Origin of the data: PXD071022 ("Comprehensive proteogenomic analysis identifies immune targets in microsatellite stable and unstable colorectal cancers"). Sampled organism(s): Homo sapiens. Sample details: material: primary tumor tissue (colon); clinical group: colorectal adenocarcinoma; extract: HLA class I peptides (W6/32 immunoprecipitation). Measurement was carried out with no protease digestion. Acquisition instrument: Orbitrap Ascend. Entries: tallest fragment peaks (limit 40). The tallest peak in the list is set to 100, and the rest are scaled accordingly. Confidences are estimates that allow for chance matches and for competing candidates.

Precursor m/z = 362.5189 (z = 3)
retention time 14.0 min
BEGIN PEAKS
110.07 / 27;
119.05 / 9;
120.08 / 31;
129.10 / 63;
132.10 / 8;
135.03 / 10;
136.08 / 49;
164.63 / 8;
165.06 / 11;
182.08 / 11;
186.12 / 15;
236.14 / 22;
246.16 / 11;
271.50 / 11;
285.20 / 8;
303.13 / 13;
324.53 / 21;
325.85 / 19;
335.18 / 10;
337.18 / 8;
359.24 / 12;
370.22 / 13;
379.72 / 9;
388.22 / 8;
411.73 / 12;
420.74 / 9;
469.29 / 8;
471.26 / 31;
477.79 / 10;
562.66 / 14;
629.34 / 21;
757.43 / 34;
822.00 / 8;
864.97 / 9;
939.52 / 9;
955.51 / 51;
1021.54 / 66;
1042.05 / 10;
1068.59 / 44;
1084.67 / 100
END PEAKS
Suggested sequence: RKADTGKM[Oxidation]Y
Confidence: secure
Formula: C45H76N14O15S; Calculated monoisotopic mass: 1084.5335 Da; Mass error: +1.2 ppm; Matched intensity: 22%; Cleavages seen: 5 of 8; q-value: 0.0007; Neutral mass: 1084.535 Da; Order taken from the database: R1-K2, A3-D4, T5-G6
Assignments: 136.08 = Imm-Y | 182.08 = y_1 | 236.14 = b_4 2+ | 285.20 = b_2 | 370.22 = b_7-H2O 2+ | 471.26 = b_4 | 629.34 = b_6 | 757.43 = b_7